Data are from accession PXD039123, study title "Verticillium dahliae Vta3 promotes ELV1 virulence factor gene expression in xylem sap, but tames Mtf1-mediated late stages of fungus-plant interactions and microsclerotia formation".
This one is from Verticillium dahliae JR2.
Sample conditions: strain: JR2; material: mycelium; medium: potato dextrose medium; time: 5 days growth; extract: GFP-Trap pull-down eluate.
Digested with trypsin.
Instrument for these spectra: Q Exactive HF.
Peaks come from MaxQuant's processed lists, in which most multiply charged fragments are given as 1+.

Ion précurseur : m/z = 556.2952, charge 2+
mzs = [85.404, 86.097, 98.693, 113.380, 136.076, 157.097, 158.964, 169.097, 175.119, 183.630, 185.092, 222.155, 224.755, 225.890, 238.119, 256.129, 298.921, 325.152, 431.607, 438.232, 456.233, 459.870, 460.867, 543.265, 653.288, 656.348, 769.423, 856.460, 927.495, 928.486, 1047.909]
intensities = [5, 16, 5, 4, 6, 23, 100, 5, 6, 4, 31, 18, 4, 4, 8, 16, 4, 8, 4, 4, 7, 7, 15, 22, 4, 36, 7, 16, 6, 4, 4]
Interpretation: SPASLISGHSR (prob. 0.99)
Modifications: none; Molecular formula: C46H78N16O16; Theoretical neutral mass: 1110.5782 Da; Intensity explained: 52%; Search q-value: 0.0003; From protein: RFX-type winged-helix domain-containing protein (BJF96_g1402, A0A2J8E2X3); Measured neutral mass: 1110.576 Da
Annotation: 86.097 immonium L/I | 157.097 a2 | 169.097 int PA | 175.119 y1 | 185.092 b2 | 238.119 b3-H2O | 256.129 b3 | 325.152 b4-H2O | 438.232 b5-H2O | 456.233 y4 | 543.265 y5 | 656.348 y6 | 769.423 y7 | 856.460 y8 | 927.495 y9